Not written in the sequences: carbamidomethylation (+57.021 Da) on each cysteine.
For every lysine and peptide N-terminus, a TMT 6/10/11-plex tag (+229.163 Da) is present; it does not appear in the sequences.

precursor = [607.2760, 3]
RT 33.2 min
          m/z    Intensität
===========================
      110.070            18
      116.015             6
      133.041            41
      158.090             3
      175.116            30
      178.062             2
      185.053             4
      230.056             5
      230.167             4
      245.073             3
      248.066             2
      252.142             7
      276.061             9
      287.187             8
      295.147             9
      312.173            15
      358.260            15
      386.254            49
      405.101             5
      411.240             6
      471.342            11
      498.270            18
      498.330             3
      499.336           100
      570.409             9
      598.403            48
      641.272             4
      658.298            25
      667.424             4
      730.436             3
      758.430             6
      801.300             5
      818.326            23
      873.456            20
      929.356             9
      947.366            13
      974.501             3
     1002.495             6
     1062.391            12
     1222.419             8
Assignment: GVLVCDECCSVHR
ID confidence: 0.99
Lower-ranked matches: none found
PTMs: only the fixed ones
Molecular formula: C70[13C]4H123N22[15N]O24S3
Monoisotopic mass: 1818.8378 Da
Bonds covered: 12 of 12
Source protein: ARF GTPase-activating protein GIT1 (Git1, Q68FF6)
Protein positions: 27-39
Protein's organism: Mus musculus
Observed mass: 1818.806 Da
Ions assigned: 175.116 y1, 312.173 y2, 411.240 y3, 498.270 y4, 658.298 y5, 818.326 y6, 947.366 y7, 1062.391 y8, 1222.419 y9, 287.187 b1, 386.254 b2, 499.336 b3, 598.403 b4, 758.430 b5, 873.456 b6, 1002.495 b7, 158.090 y1-NH3, 295.147 y2-NH3, 641.272 y5-NH3, 801.300 y6-NH3, 929.356 y7-H2O, 358.260 a2, 471.342 a3, 570.409 a4, 730.436 a5, 974.501 a7, 230.056 internal CS-H2O, 245.073 internal DE, 248.066 internal CS, 276.061 internal CD, 405.101 internal CDE, 110.070 imm H, 133.041 imm C(cam), 230.167 intact tag

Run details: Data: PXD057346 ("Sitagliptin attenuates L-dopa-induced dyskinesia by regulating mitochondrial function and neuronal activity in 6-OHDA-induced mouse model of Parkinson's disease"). Sample origin: Mus musculus. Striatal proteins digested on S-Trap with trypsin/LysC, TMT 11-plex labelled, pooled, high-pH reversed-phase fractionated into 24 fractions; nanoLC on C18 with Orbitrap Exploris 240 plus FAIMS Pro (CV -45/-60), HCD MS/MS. Conditions of this sample: run type: fraction series; material: striatum; mixed conditions: vehicle + L-dopa and sitagliptin + L-dopa; fraction: fraction 01. Proteolysis was carried out with trypsin. For these measurements the instrument was Orbitrap Exploris 240 and fragmentation was done by HCD.